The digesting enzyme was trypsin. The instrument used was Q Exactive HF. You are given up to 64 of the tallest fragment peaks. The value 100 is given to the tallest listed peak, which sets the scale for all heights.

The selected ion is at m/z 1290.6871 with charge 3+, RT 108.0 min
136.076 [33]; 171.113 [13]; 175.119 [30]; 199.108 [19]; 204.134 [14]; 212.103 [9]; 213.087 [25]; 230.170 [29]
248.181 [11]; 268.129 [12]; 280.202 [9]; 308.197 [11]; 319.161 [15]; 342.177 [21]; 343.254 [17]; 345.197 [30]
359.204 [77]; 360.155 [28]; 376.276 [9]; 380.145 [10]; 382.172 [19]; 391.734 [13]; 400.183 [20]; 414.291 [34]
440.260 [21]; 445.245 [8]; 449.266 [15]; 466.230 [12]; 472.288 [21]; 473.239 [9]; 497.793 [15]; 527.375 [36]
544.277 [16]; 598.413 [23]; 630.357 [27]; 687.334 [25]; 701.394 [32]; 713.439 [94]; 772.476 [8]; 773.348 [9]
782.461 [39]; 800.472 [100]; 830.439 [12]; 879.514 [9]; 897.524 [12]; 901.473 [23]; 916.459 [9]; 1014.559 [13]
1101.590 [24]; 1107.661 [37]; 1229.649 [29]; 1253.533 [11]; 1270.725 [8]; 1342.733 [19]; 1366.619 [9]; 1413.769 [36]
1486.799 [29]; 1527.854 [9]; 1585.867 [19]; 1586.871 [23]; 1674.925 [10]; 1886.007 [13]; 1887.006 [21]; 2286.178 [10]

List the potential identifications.
1) (+229.16)-LAIADSPPIYTDVPTSNPDFIAIQSLAEAGTLPSR (99%)

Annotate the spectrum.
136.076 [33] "imm(Y)"; 171.113 [13] "internal PT-CO"; 175.119 [30] "y1"; 199.108 [19] "internal PT"; 204.134 [14] "none"; 212.103 [9] "internal NP"; 213.087 [25] "internal PD"; 230.170 [29] "tag ion"
248.181 [11] "none"; 268.129 [12] "none"; 280.202 [9] "none"; 308.197 [11] "internal PPI"; 319.161 [15] "none"; 342.177 [21] "y3-NH3"; 343.254 [17] "b1"; 345.197 [30] "none"
359.204 [77] "y3"; 360.155 [28] "internal PDF"; 376.276 [9] "none"; 380.145 [10] "internal YTD"; 382.172 [19] "none"; 391.734 [13] "none"; 400.183 [20] "internal PTSN"; 414.291 [34] "b2"
440.260 [21] "none"; 445.245 [8] "none"; 449.266 [15] "none"; 466.230 [12] "none"; 472.288 [21] "y4"; 473.239 [9] "internal PDFI"; 497.793 [15] "none"; 527.375 [36] "b3"
544.277 [16] "internal PDFIA"; 598.413 [23] "b4"; 630.357 [27] "y6"; 687.334 [25] "internal PPIYTD"; 701.394 [32] "y7"; 713.439 [94] "b5"; 772.476 [8] "a6"; 773.348 [9] "none"
782.461 [39] "b6-H2O"; 800.472 [100] "b6"; 830.439 [12] "y8"; 879.514 [9] "b7-H2O"; 897.524 [12] "b7"; 901.473 [23] "y9"; 916.459 [9] "none"; 1014.559 [13] "y10"
1101.590 [24] "y11"; 1107.661 [37] "b9"; 1229.649 [29] "y12"; 1253.533 [11] "none"; 1270.725 [8] "b10"; 1342.733 [19] "y13"; 1366.619 [9] "none"; 1413.769 [36] "y14"
1486.799 [29] "b12"; 1527.854 [9] "none"; 1585.867 [19] "b13"; 1586.871 [23] "b13 isotope"; 1674.925 [10] "none"; 1886.007 [13] "y18"; 1887.006 [21] "y18 isotope"; 2286.178 [10] "none"

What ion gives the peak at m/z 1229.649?
The ion observed at m/z 1229.649 is y12. It represents the last 12 residues (QSLAEAGTLPSR), charge 1+.